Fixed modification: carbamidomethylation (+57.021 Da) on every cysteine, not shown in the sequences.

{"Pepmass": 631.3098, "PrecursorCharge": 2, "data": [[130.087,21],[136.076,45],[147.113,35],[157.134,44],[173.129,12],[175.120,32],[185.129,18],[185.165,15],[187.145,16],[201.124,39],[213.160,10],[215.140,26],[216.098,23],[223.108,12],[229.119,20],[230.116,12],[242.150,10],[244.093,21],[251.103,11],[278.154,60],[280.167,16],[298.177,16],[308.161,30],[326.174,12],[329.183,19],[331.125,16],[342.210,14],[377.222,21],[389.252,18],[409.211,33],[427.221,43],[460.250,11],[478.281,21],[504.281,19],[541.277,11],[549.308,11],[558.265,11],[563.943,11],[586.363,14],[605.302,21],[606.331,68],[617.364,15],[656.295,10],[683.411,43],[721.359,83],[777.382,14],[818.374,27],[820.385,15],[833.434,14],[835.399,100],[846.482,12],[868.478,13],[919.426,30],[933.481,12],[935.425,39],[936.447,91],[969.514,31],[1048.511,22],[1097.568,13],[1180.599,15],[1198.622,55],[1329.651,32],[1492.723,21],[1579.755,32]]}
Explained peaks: y1+ (147.113); y2+ (278.154); y3+ (377.222); y5+ (549.308); y6+ (606.331); y7+ (721.359); y8+ (835.399); y9+ (936.447); b3+ (326.174); b4+ (427.221); b6+ (656.295); y1-NH3+ (130.087); y8-NH3+ (818.374); y9-NH3+ (919.426); b3-H2O+ (308.161); b4-H2O+ (409.211); a3+ (298.177); int(TV-CO) (173.129); int(TI-CO) (187.145); int(TV) (201.124); int(TI) (215.140); int(TN) (216.098); int(GAT) (230.116); int(DGA) (244.093); int(ITN) (329.183); int(TND) (331.125)
Shortlist:
1. [Gln->pyro-Glu]-QTITNDGATVMK	near certain
Formula: C52H88N14O20S
Monoisotopic mass: 1260.6020 Da
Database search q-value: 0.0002
Protein match: T-complex protein 1 subunit eta (SMACR_06061, A0A8S8ZLD2)
Protein positions: 60-71

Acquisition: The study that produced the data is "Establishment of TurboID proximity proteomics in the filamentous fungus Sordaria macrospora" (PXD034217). This sample is of Sordaria macrospora origin. Sample details: material: mycelium; medium: Sordaria Westergaard's medium with 50 nM biotin and 40 mg/L arginine; time: 4 days growth; treatment: biotin boost 10 µM, 30 min; extract: biotin affinity purification (Strep-Tactin). Protease for the digest: trypsin. Acquisition was done on Q Exactive HF. Processing: isotope clusters collapsed and converted to charge 1; other peaks left as measured.